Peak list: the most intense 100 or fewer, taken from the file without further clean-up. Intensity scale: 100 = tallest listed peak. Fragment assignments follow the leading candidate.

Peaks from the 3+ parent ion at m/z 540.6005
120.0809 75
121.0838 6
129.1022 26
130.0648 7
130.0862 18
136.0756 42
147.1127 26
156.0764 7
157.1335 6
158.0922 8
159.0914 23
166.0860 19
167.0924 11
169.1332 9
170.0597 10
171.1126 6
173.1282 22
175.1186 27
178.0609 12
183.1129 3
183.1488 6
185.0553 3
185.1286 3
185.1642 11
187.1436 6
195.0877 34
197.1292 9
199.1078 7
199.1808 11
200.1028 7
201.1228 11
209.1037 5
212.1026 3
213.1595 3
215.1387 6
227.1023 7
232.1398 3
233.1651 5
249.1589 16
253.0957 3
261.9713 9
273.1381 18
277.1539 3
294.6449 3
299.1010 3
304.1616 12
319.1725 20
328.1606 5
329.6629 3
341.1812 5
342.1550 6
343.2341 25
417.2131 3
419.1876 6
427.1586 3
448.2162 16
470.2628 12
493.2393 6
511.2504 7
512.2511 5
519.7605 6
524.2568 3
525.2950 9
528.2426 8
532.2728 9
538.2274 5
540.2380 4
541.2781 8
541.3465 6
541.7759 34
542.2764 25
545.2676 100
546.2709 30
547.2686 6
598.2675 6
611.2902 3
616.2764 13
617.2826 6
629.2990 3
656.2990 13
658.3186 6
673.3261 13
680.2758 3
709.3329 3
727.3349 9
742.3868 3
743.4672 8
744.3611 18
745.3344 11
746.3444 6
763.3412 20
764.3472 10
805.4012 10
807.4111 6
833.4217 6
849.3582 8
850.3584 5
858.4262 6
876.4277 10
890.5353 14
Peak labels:
- 175.1186: y1
- 232.1398: y2
- 319.1725: y3
- 448.2162: y4
- 545.2676: y5
- 273.1381: y5++
- 673.3261: y6
- 744.3611: y7
- 199.1078: b2
- 616.2764: b6
- 763.3412: b7
- 876.4277: b8
- 158.0922: y1-NH3
- 528.2426: y5-NH3
- 656.2990: y6-NH3
- 328.1606: y6-H2O++
- 727.3349: y7-NH3
- 598.2675: b6-H2O
- 745.3344: b7-H2O
- 858.4262: b8-H2O
- 171.1126: a2
- 341.1812: PVGS internal
- 120.0809: immonium F
- 121.0838: immonium F iso1
- 546.2709: y5 iso1
- 617.2826: b6 iso1
- 746.3444: b7-H2O iso1
- 764.3472: b7 iso1
Assignment: TPVGSC(+71.04)FLAQPESGR
Match probability: 99%
Modified residues: propionamide on C6; Calculated mass: 1618.7773 Da; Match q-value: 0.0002; From protein: Integrin alpha-IIb (ITGA2B, P08514); Observed mass: 1618.780 Da; Residues the ladder does not order: T1-P2, V3-C6

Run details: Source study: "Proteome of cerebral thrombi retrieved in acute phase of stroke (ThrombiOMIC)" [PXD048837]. The sample analysed here came from Homo sapiens. Proteins were proteolysed with trypsin. Acquisition details: instrument Q Exactive, fragmentation HCD.